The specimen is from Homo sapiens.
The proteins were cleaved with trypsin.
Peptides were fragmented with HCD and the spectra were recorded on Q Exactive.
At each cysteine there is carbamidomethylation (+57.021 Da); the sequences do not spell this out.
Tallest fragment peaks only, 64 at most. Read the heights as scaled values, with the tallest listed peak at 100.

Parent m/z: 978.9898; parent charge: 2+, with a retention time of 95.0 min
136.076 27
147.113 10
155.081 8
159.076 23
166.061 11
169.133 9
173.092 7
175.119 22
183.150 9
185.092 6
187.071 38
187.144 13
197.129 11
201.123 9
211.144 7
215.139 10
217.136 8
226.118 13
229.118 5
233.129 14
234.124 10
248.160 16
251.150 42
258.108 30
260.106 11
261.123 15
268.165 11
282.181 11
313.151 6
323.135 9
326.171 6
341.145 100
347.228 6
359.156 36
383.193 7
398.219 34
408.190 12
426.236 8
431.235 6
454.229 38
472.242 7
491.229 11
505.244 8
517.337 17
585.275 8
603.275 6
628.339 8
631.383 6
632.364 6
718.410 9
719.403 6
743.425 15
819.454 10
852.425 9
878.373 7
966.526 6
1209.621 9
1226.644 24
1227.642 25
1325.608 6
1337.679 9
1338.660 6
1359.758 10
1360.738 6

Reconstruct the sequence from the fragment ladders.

The neutral mass calculated from the precursor m/z 978.9898 and charge 2+ is 1955.965 Da.

Beginning at water plus a proton (19.018), read the y ions from the C-terminus:
y1 147.113: +128.095 = K
y2 248.160: +101.047 = T
y3 347.228: +99.068 = V
y5 517.337: +170.109 = a gap that could be A + V, or G + L/I
y6 631.383: +114.046 = N
y7 718.410: +87.027 = S
y8 819.454: +101.044 = T
y9 966.526: +147.072 = F
y11 1226.644: +260.118 = a gap that could be L/I + M(+15.99), or P + Y
What is left from the last y ion to MH+: 730.33 = a gap that this step does not resolve

b ions: N-terminus first, starting mass one proton (1.007):
b 187.071: +186.064 = a gap that could be W, or A + D, or E + G
b 258.108: +71.037 = A
b 359.156: +101.048 = T
b 472.242: +113.086 = L/I
b 603.275: +131.033 = M

b 603.275 plus y 1226.644 differs from the neutral mass plus two protons by 128.06 = Q

Partial sequence: {186.064}ATLMQ{260.118}FTSN{170.109}VTK. L stands for leucine or isoleucine, which have the same mass.

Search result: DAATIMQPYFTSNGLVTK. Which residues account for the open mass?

186.064 Da is DA, whose residues add up to 186.064.
260.118 Da is PY, whose residues add up to 260.116.
170.109 Da is GL, whose residues add up to 170.106.
Total: 1955.966 Da calculated, 1955.965 Da from the precursor.

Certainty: 99%
Fragment matches: 136.076 -> imm. Y, 147.113 -> y1, 155.081 -> int AT-H2O, 159.076 -> a2, 173.092 -> int AT, 187.071 -> b2, 187.144 -> int TI-CO, 197.129 -> int TI-H2O, 201.123 -> int VT, 215.139 -> int TI, 226.118 -> int QP, 233.129 -> int PY-CO, 248.160 -> y2, 258.108 -> b3, 260.106 -> int MQ, 261.123 -> int PY, 341.145 -> b4-H2O, 347.228 -> y3, 359.156 -> b4, 408.190 -> int PYF, 454.229 -> b5-H2O, 472.242 -> b5, 517.337 -> y5, 585.275 -> b6-H2O, 603.275 -> b6, 631.383 -> y6, 718.410 -> y7, 819.454 -> y8, 966.526 -> y9, 1209.621 -> y11-NH3, 1226.644 -> y11, 1227.642 -> y11 M+1, 1337.679 -> y12-NH3